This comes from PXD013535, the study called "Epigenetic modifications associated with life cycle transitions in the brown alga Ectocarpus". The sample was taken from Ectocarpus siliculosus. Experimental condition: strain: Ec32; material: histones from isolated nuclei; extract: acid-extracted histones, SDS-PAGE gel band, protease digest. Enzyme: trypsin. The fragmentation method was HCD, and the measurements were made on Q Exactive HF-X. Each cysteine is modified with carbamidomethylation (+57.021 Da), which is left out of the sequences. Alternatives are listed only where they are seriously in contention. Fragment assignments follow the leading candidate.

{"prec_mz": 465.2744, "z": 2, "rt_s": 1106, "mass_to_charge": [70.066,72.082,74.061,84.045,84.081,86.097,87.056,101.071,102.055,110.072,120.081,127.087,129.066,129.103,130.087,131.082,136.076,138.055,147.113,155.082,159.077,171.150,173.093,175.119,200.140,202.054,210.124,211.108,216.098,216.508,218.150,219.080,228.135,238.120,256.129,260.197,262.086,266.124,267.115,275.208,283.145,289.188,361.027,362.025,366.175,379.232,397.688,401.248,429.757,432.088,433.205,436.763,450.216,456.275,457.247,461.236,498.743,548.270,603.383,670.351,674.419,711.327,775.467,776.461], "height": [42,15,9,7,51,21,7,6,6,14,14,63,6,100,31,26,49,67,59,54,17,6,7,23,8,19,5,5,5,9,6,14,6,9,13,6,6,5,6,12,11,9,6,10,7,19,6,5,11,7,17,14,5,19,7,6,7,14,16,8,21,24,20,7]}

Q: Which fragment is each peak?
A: 147.113 (y1 +K), 275.208 (y2 +K), 603.383 (y5 +TNI), 674.419 (y6 +A), 775.467 (y7 +T), 436.763 (y8^2 +P), 155.082 (b2 +GP), 256.129 (b3 +T), 129.103 (y1-H2O), 130.087 (y1-NH3), 379.232 (y7-H2O^2), 238.120 (b3-H2O), 127.087 (a2), 228.135 (a3), 70.066 (P immonium), 74.061 (T immonium), 84.081 (K-NH3 immonium), 86.097 (L/I immonium), 87.056 (N immonium)

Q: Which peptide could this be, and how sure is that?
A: GPTATNIKK
Certainty: very strong, 99%
Other candidates: none close